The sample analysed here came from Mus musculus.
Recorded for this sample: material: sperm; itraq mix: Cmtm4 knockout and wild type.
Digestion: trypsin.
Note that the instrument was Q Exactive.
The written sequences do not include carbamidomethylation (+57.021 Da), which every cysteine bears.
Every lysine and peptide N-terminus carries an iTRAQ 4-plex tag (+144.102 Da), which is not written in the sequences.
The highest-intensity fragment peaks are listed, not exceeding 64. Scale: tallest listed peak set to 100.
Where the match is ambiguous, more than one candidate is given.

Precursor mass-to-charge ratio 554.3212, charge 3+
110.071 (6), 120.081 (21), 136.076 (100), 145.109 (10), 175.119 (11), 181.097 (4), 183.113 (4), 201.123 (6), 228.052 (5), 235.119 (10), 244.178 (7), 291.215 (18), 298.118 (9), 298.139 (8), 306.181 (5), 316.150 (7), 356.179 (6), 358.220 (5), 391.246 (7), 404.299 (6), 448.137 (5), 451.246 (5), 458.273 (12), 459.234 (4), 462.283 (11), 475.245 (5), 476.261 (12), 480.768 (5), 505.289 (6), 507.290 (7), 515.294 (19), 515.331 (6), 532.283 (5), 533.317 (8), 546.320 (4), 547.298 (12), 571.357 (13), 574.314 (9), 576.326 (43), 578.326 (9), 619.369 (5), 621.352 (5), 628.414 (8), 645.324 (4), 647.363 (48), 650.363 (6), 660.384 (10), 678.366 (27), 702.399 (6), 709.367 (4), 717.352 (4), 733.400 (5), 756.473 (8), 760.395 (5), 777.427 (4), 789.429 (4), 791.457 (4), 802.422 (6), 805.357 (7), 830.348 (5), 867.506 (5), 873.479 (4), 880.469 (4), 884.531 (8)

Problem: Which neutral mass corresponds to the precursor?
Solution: 1659.942 Da, which is the difference m/z − 1.00728 multiplied by 3.

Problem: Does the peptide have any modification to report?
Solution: No, none.

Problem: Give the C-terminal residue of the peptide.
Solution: R, that is, arginine.

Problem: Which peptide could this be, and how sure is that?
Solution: LEQYVQQLQIVR, probability 99%

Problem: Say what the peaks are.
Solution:
ion	m/z
immonium Y	136.08
cleaved tag	145.11
y_1	175.12
b_3	515.29
y_4	515.33
y_5	628.41
y_6	756.47
b_5-NH3	760.40
b_5	777.43
y_7-NH3	867.51
y_7	884.53

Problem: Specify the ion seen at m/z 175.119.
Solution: That's y_1 at m/z 175.119, in other words the last residue (R), charge 1+.

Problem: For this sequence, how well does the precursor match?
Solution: Error -0.7 ppm vs. calculated m/z 554.3216.

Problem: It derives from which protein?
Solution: Polypeptide N-acetylgalactosaminyltransferase 6 (Galnt6, Q8C7U7), residues 228 to 239.